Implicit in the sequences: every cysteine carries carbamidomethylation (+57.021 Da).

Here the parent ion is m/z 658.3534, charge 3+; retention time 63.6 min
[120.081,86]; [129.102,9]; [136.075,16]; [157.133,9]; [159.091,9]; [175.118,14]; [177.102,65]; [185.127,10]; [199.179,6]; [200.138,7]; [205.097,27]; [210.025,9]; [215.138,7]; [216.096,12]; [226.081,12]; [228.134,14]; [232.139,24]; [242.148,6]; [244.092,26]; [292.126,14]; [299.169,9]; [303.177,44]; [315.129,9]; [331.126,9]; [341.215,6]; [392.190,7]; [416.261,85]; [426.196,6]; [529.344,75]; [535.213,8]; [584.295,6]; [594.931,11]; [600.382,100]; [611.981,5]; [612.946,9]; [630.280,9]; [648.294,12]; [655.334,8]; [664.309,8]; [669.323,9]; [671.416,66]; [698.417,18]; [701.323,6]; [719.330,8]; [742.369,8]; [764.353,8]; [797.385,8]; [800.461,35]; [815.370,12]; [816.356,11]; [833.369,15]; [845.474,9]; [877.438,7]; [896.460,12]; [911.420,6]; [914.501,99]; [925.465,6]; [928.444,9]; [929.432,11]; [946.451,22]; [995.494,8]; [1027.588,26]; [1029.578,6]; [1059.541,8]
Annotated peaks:
ion	m/z
y1 +R	175.118
y2 +G	232.139
y3 +A	303.177
y4 +L	416.261
y5 +I	529.344
y6 +A	600.382
y7 +A	671.416
y8 +E	800.461
y9 +N	914.501
y10 +L	1027.588
b2 +GF	205.097
b3 +S	292.126
b6 +GAD	535.213
b7 +L	648.294
b8 +A	719.330
b9 +N	833.369
b10 +L	946.451
b11 +L	1059.541
b7-H2O	630.280
b8-H2O	701.323
b9-H2O	815.370
b9-NH3	816.356
b10-H2O	928.444
b10-NH3	929.432
a2	177.102
internal-LA-CO	157.133
internal-LA	185.127
internal-NL-CO	200.138
internal-SGA	216.096
internal-NE-H2O	226.081
internal-NL	228.134
internal-LAG	242.148
internal-NE	244.092
internal-LAN	299.169
internal-NEA	315.129
internal-SGAD	331.126
internal-NLL	341.215
imm(F)	120.081
Top hit: GFSGADLANLLNEAAILAGR (prob. 99%)
Modified residues: none
Elemental formula: C86H141N25O28
Explained intensity: 82%
Bond coverage: 16 of 19

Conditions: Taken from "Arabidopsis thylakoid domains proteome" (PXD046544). Species sampled: Arabidopsis thaliana. Sample conditions: strain: Col-0; genotype: wild type; material: thylakoid stroma lamellae fraction. The protease used was trypsin. The spectra come from Q Exactive, and fragmentation was by HCD.